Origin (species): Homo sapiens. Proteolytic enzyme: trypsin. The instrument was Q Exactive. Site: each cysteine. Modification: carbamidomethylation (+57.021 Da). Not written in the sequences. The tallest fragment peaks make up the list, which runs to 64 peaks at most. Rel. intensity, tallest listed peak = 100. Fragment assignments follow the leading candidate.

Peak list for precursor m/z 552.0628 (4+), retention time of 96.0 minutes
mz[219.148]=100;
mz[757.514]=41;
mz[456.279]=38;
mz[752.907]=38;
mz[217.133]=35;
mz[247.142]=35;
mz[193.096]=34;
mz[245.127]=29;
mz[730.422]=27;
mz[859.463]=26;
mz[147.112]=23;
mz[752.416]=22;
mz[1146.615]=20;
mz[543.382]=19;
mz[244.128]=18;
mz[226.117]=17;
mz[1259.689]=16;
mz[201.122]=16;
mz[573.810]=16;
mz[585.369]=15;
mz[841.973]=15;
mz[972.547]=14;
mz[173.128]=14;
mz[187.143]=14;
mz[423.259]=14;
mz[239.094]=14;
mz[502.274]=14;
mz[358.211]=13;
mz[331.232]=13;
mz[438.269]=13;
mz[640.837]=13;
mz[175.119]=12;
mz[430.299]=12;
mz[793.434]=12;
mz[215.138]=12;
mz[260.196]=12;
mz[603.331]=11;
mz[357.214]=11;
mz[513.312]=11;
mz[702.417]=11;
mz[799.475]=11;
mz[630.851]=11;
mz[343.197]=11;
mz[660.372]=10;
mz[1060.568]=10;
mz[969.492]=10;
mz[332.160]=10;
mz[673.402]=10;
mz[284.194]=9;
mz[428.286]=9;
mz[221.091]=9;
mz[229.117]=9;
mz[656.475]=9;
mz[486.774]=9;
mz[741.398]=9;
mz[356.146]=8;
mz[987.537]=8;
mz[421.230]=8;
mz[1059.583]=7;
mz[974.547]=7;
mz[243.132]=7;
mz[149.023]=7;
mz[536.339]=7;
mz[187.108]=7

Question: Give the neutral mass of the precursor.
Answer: That works out to 2204.222 Da: (m/z − 1.00728) × 4.

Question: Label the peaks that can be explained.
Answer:
y1 147.112
y2 260.196
y3 423.259
y4 536.339
y5 673.402
y6 730.422
y7 859.463
y8 972.547
y8²⁺ 486.774
y9 1059.583
y10 1146.615
y10²⁺ 573.810
y11 1259.689
y13²⁺ 752.416
b2 247.142
b6 702.417
b7 799.475
y7-H2O²⁺ 421.230
y14-NH3²⁺ 793.434
b6-NH3²⁺ 343.197
a2 219.148
internal LDK 357.214
internal PFL 358.211
internal VLDK 456.279

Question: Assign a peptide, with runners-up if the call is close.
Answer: FVLDKVPFLSSLEGHIYLK
Confidence in the match: 0.99
Lower-ranked matches: n/a